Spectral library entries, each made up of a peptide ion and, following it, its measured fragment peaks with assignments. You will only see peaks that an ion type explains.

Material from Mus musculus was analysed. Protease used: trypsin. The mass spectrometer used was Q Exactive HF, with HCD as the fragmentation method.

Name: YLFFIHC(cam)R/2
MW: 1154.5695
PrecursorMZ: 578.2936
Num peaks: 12
110.072 21 Imm-H
120.081 100 Imm-F
136.076 48 Imm-Y
158.092 5 y(1)-NH3+
175.119 31 y(1)+
249.160 16 a(2)+
277.154 8 b(2)+
335.149 4 y(2)+
472.206 8 y(3)+
585.291 9 y(4)+
732.357 4 y(5)+
879.421 9 y(6)+
P(correct): 99%

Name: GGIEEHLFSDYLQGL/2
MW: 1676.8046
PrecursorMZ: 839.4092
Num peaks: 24
101.071 32 Imm-Q
110.071 17 Imm-H
120.081 11 Imm-F
132.102 39 y(1)+
136.076 100 Imm-Y
186.087 17 int(QG)
189.123 17 y(2)+
242.150 25 int(LQ)
251.149 9 int(HL)
267.108 7 int(EH)
299.171 77 y(3)-H2O+
317.181 15 y(3)+
366.128 10 int(SDY)
509.237 7 int(IEEH)
595.280 12 a(6)+
623.277 32 b(6)+
708.364 21 a(7)+
736.360 46 b(7)+
883.433 25 b(8)+
970.455 9 b(9)+
1067.476 15 b(10)-H2O+
1085.487 64 b(10)+
1248.553 70 b(11)+
1361.634 26 b(12)+
P(correct): 99%